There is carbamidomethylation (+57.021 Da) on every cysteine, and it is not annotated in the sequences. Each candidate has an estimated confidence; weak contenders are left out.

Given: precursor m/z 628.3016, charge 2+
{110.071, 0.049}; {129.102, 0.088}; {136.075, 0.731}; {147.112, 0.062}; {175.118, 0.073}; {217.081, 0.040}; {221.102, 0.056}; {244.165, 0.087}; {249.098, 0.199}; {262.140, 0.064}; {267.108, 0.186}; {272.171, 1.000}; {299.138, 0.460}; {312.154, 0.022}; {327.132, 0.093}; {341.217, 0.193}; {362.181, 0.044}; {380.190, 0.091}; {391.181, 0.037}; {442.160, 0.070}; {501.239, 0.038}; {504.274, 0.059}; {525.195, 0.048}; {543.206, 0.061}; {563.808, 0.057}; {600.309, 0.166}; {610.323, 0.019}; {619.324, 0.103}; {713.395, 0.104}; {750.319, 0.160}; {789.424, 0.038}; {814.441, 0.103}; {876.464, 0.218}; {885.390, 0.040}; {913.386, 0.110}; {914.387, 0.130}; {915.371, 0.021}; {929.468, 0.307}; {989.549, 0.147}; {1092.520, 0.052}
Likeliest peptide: YYDTIVNDPR (near certain)
Modified residues: none
Error: +0.5 ppm
Share of listed intensity explained: 59%
Cleavages seen: 8 of 9
Protein's organism: Nezara viridula
Precursor neutral mass: 1254.589 Da
Residues the ladder does not order: N7-D8
Peaks accounted for:
136.075  imm. Y
175.118  y1
217.081  internal DT
272.171  y2
299.138  a2
327.132  b2
442.160  b3
501.239  y4
525.195  b4-18
543.206  b4
600.309  y5
713.395  y6
814.441  y7
929.468  y8
1092.520  y9

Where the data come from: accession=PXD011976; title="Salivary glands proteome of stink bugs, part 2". Source species: Nezara viridula. Recorded for this sample: material: salivary glands; sex and stage: mature female; extract: soluble protein extract, trypsin digest. The enzyme used for digestion was trypsin. Instrument used: Q Exactive Plus.